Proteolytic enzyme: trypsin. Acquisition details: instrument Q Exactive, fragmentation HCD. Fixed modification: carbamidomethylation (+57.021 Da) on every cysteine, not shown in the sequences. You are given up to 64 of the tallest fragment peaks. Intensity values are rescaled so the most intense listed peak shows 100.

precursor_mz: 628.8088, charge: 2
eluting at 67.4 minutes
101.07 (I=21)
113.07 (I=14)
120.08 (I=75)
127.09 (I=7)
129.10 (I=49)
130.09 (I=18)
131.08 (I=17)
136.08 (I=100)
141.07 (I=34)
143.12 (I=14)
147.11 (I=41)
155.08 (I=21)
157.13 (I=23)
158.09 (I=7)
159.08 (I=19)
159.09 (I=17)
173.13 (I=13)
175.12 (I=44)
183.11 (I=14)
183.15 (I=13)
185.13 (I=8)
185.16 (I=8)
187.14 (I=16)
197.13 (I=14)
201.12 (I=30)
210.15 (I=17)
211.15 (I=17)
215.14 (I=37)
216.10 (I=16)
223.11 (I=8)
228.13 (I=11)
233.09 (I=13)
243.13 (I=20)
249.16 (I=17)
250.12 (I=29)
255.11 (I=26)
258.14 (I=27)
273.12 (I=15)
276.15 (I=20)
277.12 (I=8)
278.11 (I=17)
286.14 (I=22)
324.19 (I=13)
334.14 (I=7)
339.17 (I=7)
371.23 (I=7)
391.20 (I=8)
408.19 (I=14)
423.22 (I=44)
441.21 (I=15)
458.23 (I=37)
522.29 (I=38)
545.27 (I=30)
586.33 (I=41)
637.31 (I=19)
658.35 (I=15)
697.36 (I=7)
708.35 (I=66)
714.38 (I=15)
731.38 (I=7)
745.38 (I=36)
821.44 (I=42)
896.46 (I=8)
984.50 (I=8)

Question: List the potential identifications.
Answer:
  GTNYLADVFEK: confident, 99%

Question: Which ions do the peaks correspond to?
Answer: 120.08 [Imm-F]; 129.10 [y1-18]; 130.09 [y1-17]; 131.08 [a2]; 136.08 [Imm-Y]; 141.07 [b2-18]; 147.11 [y1]; 157.13 [internal LA-28]; 159.08 [b2]; 185.13 [internal LA]; 216.10 [internal TN]; 250.12 [internal NY-28]; 255.11 [b3-18]; 258.14 [y2-18]; 273.12 [b3]; 276.15 [y2]; 277.12 [internal FE]; 278.11 [internal NY]; 286.14 [internal ADV]; 391.20 [internal NYL]; 423.22 [y3]; 522.29 [y4]; 637.31 [y5]; 708.35 [y6]; 821.44 [y7]; 984.50 [y8]

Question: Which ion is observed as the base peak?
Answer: m/z 136.08 is labelled Imm-Y, which refers to the immonium ion of tyrosine.

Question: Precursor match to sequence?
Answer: theoretical_mz=628.8115; error=-4.3 ppm.

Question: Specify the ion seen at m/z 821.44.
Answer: m/z 821.44 represents y7, namely the last 7 residues (LADVFEK), charge 1+.

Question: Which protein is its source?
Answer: Protein S100-A7 (S100A7, P31151, Homo sapiens), residues 51 to 61.